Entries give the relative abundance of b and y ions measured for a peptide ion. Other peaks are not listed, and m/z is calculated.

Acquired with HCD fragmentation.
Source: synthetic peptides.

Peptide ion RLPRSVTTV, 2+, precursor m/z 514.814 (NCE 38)
118.086   230 = y1
219.134   659 = y2
262.177   410 = b4(2+)
270.192   250 = b2
305.693   250 = b5(2+)
320.182   60 = y3
355.227   80 = b6(2+)
367.245   20 = b3
405.751   180 = b7(2+)
456.275   340 = b8(2+)
523.346   50 = b4
662.383   70 = y6
709.447   20 = b6
759.436   999 = y7
872.520   410 = y8

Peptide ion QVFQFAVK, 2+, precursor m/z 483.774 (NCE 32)
147.113   679 = y1
228.134   130 = b2
246.181   380 = y2
296.676   10 = y5(2+)
317.218   310 = y3
370.211   110 = y6(2+)
375.203   120 = b3
464.287   759 = y4
592.345   380 = y5
739.414   999 = y6
838.482   90 = y7

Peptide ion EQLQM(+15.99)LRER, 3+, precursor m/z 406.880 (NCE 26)
175.119   50 = y1
230.635   30 = y3(2+)
258.108   30 = b2
287.177   90 = y4(2+)
304.162   10 = y2
360.695   360 = y5(2+)
424.724   779 = y6(2+)
481.266   999 = y7(2+)
545.295   50 = y8(2+)

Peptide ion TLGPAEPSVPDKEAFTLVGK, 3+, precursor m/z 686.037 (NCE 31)
147.113   60 = y1
204.134   310 = y2
215.139   490 = b2
272.160   120 = b3
303.203   170 = y3
416.287   50 = y4
440.250   20 = b5
496.792   50 = y9(2+)
517.334   70 = y5
554.306   10 = y10(2+)
569.293   30 = b6
602.832   280 = y11(2+)
652.366   60 = y12(2+)
664.403   50 = y6
695.882   30 = y13(2+)
735.440   100 = y7
744.409   999 = y14(2+)
753.378   20 = b8
770.388   20 = b15(2+)
808.930   130 = y15(2+)
844.449   160 = y16(2+)
864.483   80 = y8
892.975   140 = y17(2+)
921.486   569 = y18(2+)
992.578   60 = y9
1107.604   30 = y10
1204.657   470 = y11
1303.726   20 = y12
1390.758   30 = y13
1487.810   180 = y14
1539.769   20 = b15
1687.890   10 = y16

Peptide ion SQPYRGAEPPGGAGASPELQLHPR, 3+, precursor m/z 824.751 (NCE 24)
216.098   473 = b2
272.172   526 = y2
409.231   263 = y3
493.738   105 = b9(2+)
495.280   683 = y8(2+)
522.315   105 = y4
538.796   421 = y9(2+)
574.315   53 = y10(2+)
599.286   158 = b12(2+)
602.825   158 = y11(2+)
634.805   315 = b13(2+)
638.344   105 = y12(2+)
650.373   158 = y5
663.315   368 = b14(2+)
666.855   53 = y13(2+)
698.834   368 = b15(2+)
742.350   368 = b16(2+)
743.892   53 = y15(2+)
760.374   53 = b7
763.457   105 = y6
792.418   946 = y16(2+)
889.416   999 = b8
892.500   53 = y7
986.469   53 = b9
989.553   999 = y8
1032.511   53 = b21(2+)
1076.585   368 = y9
1101.040   210 = b22(2+)
1129.077   368 = y22(2+)
1147.622   53 = y10
1204.643   158 = y11
1268.602   158 = b13
1396.660   105 = b15
1483.692   158 = b16

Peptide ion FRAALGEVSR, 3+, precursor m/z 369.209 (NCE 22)
175.119   100 = y1
181.113   100 = y3(2+)
223.629   50 = b4(2+)
245.635   10 = y4(2+)
262.151   549 = y2
274.145   60 = y5(2+)
280.171   30 = b5(2+)
304.177   30 = b2
308.682   30 = b6(2+)
330.687   30 = y6(2+)
361.219   999 = y3
373.203   30 = b7(2+)
375.214   50 = b3
446.251   809 = b4
479.775   20 = y9(2+)
490.262   280 = y4
547.283   829 = y5
559.335   450 = b5
616.357   360 = b6
660.367   30 = y6
745.399   250 = b7

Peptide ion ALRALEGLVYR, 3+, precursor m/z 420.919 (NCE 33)
175.119   380 = y1
185.128   40 = b2
219.129   40 = y3(2+)
338.182   649 = y2
341.230   150 = b3
412.267   160 = b4
437.251   999 = y3
525.351   290 = b5
538.814   110 = y9(2+)
550.335   140 = y4
595.356   100 = y10(2+)
607.356   539 = y5
654.393   200 = b6
711.415   649 = b7
736.399   130 = y6
824.499   120 = b8

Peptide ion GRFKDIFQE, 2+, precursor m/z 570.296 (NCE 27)
148.060   100 = y1
214.130   50 = b2
276.119   350 = y2
423.187   200 = y3
432.740   100 = b7(2+)
489.293   150 = b4
496.769   450 = b8(2+)
604.320   649 = b5
717.404   599 = b6
864.473   999 = b7
992.531   100 = b8

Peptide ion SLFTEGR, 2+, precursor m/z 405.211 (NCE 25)
175.119   10 = y1
201.123   240 = b2
232.140   60 = y2
305.153   110 = y5(2+)
348.192   20 = b3
361.183   80 = y3
462.231   310 = y4
609.299   999 = y5

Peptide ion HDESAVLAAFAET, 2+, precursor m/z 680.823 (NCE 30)
120.066   100 = y1
249.108   130 = y2
253.093   70 = b2
320.145   70 = y3
376.682   300 = b7(2+)
382.136   30 = b3
412.201   999 = b8(2+)
447.719   649 = b9(2+)
467.214   40 = y4
469.168   20 = b4
521.254   140 = b10(2+)
538.251   30 = y5
540.205   100 = b5
556.772   20 = b11(2+)
639.273   330 = b6
752.357   330 = b7
821.440   50 = y8
823.394   380 = b8
892.477   70 = y9
894.432   889 = b9
1041.500   160 = b10
1112.537   120 = b11

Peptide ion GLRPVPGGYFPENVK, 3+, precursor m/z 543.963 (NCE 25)
293.663   200 = y5(2+)
310.698   20 = b6(2+)
327.214   20 = b3
339.208   30 = b7(2+)
360.224   30 = y3
367.198   200 = y6(2+)
367.719   90 = b8(2+)
449.251   140 = b9(2+)
489.267   30 = y4
522.785   130 = b10(2+)
523.335   260 = b5
554.277   190 = y10(2+)
586.320   999 = y5
677.409   80 = b7
730.388   10 = y13(2+)
733.388   290 = y6
734.431   350 = b8
896.451   40 = y7
897.494   559 = b9
953.473   30 = y8
1010.494   70 = y9
1044.562   60 = b10
1107.547   10 = y10

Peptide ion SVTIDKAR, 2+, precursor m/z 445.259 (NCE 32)
175.119   290 = y1
187.108   330 = b2
246.156   50 = y2
288.155   90 = b3
301.685   60 = y5(2+)
352.208   230 = y6(2+)
374.251   320 = y3
401.743   20 = y7(2+)
489.278   569 = y4
602.362   340 = y5
703.410   999 = y6

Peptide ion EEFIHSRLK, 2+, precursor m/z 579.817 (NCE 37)
147.113   70 = y1
259.092   549 = b2
260.197   40 = y2
320.698   360 = y5(2+)
377.240   90 = y6(2+)
406.161   140 = b3
416.298   70 = y3
450.222   50 = b7(2+)
450.774   80 = y7(2+)
503.330   480 = y4
506.764   50 = b8(2+)
515.296   90 = y8(2+)
640.389   999 = y5
753.473   320 = y6
899.437   20 = b7
900.541   240 = y7
1029.584   20 = y8